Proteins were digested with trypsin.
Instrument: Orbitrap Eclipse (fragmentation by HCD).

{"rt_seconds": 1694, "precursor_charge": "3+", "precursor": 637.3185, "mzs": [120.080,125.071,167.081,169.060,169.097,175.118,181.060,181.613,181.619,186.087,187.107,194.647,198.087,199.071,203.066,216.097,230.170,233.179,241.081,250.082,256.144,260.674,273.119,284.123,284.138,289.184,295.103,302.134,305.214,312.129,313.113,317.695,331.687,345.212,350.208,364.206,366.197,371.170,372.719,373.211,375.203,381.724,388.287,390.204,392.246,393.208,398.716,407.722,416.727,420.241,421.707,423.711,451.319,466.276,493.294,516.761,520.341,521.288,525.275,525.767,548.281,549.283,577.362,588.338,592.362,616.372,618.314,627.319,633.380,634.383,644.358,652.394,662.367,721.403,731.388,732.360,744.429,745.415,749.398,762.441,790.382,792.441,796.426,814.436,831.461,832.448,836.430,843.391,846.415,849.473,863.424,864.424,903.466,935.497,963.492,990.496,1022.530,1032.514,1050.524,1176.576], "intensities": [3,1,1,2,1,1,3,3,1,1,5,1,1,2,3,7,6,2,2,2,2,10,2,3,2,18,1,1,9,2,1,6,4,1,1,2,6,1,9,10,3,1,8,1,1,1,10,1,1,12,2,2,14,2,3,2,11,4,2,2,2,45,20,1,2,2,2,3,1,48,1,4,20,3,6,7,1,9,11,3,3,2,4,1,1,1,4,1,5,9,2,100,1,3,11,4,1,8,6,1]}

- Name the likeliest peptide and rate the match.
  (+304.21)-DELSDVSQGGS(+79.97)K(+304.21) - 99%

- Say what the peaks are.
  {"internal VS-H2O": 169.097, "internal QG": 186.087, "internal VS": 187.107, "internal SQ-H2O": 198.087, "internal SD": 203.066, "internal SQ": 216.097, "y2-H3PO4^2": 260.674, "internal SQG": 273.119, "internal SDV-H2O": 284.123, "y3-H3PO4^2": 289.184, "internal SDV": 302.134, "intact tag": 305.214, "y4-H3PO4^2": 317.695, "y5-H3PO4^2": 381.724, "a1": 392.246, "b1": 420.241, "y5-H2O^2": 421.707, "y1": 451.319, "y2-H3PO4": 520.341, "a2": 521.288, "b2": 549.283, "y3-H3PO4": 577.362, "y2": 618.314, "b3-H2O": 644.358, "b3": 662.367, "a4": 721.403, "b4-H2O": 731.388, "y4": 732.360, "b4": 749.398, "y5-H3PO4": 762.441, "a5": 836.430, "y5-NH3": 843.391, "b5-H2O": 846.415, "y6-H3PO4": 849.473, "b5": 864.424, "a6": 935.497, "b6": 963.492, "a7": 1022.530, "b7-H2O": 1032.514, "b7": 1050.524}

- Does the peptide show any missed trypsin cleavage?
  The peptide contains none.

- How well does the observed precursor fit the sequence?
  The error is +0.5 ppm relative to the theoretical m/z of 637.3182.